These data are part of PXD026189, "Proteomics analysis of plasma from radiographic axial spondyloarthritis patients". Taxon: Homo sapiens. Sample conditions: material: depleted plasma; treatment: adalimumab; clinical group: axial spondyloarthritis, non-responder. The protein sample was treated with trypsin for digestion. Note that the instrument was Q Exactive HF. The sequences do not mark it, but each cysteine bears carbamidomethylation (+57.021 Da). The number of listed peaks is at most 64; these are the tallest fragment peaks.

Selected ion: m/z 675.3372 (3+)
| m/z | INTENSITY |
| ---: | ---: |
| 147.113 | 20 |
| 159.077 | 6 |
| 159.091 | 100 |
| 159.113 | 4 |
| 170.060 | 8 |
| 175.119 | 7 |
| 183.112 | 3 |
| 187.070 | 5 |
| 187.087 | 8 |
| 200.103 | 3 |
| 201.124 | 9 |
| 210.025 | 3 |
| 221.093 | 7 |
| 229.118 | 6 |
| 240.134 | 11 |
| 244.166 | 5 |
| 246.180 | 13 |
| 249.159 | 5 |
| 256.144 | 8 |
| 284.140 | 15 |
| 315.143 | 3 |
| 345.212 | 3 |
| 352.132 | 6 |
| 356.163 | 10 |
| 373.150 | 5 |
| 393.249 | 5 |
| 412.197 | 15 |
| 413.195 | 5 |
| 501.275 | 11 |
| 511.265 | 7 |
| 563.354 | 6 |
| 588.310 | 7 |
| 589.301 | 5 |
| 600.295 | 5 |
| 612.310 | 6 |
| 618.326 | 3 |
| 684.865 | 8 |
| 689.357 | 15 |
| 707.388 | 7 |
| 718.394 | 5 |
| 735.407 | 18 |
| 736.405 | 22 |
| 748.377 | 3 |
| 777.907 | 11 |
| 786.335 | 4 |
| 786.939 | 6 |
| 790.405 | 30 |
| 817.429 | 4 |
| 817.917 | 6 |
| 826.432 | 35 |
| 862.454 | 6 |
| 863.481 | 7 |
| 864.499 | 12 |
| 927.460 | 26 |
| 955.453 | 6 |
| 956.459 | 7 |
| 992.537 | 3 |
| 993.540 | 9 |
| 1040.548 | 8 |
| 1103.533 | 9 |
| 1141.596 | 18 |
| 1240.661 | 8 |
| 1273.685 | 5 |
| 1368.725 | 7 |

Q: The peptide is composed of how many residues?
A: Number of residues: 17.

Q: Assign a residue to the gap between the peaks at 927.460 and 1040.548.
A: Observed difference: 113.088. Matching residue: leucine or isoleucine (L/I). Residue mass: 113.084.

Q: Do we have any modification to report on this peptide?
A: Negative.

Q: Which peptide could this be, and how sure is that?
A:
1. GEWPWQVTLHTTSPTQR 0.99

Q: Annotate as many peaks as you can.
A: {"y1": 175.119, "y4": 501.275, "y5": 588.310, "y6": 689.357, "y7": 790.405, "y8": 927.460, "y9": 1040.548, "y10": 1141.596, "y11": 1240.661, "y12": 1368.725, "y12 2+": 684.865, "y13 2+": 777.907, "y14 2+": 826.432, "b2": 187.070, "b3": 373.150, "y14-H2O 2+": 817.429, "y14-NH3 2+": 817.917, "a2": 159.077, "int VT-H2O": 183.112, "int VT": 201.124, "int WP-CO": 256.144, "int WP": 284.140, "int WQ": 315.143, "int PWQ": 412.197, "int PWQV": 511.265, "int PWQVT": 612.310, "W immonium": 159.091}

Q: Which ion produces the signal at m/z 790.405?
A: That peak, m/z 790.405, is y7: the last 7 residues (TTSPTQR), charge 1+.